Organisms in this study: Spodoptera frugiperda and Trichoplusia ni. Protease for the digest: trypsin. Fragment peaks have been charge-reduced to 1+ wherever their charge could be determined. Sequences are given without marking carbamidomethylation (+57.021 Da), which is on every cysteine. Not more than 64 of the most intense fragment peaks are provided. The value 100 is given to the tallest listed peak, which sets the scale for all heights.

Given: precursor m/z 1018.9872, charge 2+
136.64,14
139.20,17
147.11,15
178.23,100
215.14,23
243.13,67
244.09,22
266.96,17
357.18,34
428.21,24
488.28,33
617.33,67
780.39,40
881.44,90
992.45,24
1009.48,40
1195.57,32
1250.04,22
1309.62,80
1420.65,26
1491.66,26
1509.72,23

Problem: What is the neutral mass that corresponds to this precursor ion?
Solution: 2035.960 Da, where the mass equals 2 times (m/z − 1.00728).

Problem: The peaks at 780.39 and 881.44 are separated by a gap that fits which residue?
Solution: Gap: 101.05 | Match: threonine (T) | Residue mass: 101.05

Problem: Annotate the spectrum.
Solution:
y1	147.11
y4	488.28
y5	617.33
y6	780.39
y7	881.44
y8	1009.48
y9	1195.57
y10	1309.62
b2	243.13
b3	357.18
b4	428.21
b12	1420.65
y12-NH3	1491.66
a2	215.14

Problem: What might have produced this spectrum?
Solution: LENATAQNWQTYENNLK (prob. 0.99)